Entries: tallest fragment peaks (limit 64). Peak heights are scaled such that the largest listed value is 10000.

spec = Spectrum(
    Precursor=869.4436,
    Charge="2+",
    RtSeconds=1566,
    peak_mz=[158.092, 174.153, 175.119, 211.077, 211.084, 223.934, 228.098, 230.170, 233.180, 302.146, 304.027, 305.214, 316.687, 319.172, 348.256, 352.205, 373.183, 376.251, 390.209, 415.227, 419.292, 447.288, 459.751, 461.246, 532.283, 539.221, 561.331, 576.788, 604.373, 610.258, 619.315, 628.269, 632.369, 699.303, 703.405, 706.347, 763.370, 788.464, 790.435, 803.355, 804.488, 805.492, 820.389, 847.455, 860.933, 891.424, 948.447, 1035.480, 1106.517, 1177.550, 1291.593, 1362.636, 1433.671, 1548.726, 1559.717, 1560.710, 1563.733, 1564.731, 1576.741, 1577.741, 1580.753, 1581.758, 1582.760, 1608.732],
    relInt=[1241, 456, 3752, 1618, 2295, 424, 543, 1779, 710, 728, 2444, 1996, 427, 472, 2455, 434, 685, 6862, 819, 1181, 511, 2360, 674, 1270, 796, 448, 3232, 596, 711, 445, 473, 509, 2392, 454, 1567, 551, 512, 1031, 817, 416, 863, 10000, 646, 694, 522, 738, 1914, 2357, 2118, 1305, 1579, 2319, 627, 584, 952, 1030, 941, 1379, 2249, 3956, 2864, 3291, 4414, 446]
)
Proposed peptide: (+304.21)-AANAASGAGGSSAAAGSR (confident, 99%)
Modifications: a TMTpro tag on the N-terminus
Molecular formula: C62[13C]7H117N23[15N]2O27
Calculated monoisotopic mass: 1736.8726 Da
Matched intensity: 49%
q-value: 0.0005
Protein match: Protein CDV3 homolog (Cdv3, Q5XIM5)
Position in protein: 28-45
Protein's organism: Rattus norvegicus
Residues whose order the peaks leave open: G16-S17
Peak identities: 158.09 is y1-NH3 | 175.12 is y1 | 302.15 is y3-NH3 | 305.21 is intact tag | 319.17 is y3 | 348.26 is a1 | 373.18 is y4-NH3 | 376.25 is b1 | 390.21 is y4 | 419.29 is a2 | 447.29 is b2 | 461.25 is y5 | 532.28 is y6 | 561.33 is b3 | 604.37 is a4 | 619.32 is y7 | 632.37 is b4 | 703.41 is b5 | 706.35 is y8 | 763.37 is y9 | 790.44 is b6 | 803.36 is y10-NH3 | 820.39 is y10 | 847.46 is b7 | 860.93 is precursor-NH3^2 | 891.42 is y11 | 948.45 is y12 | 1035.48 is y13 | 1106.52 is y14 | 1177.55 is y15 | 1291.59 is y16 | 1362.64 is y17

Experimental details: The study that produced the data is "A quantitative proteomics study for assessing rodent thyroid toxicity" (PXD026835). The sample comes from Rattus norvegicus. Male Wistar rats were fed the direct thyroid toxicant propylthiouracil or the indirect toxicant phenytoin at two doses for 2 or 4 weeks, or 4 weeks plus 2 weeks recovery, with vehicle-diet controls, to study thyroid toxicity by multi-omics. Liver and thyroid proteomes were measured in TMTpro 16-plex mixes, each combining treatment groups, controls and a pooled reference. The runs here are the two fractions of one liver TMT mix. The sample: strain: Wistar (RjHan:WI), male; material: liver; fraction: 2. Digestion enzyme: trypsin. Data were collected with HCD fragmentation on Q Exactive HF.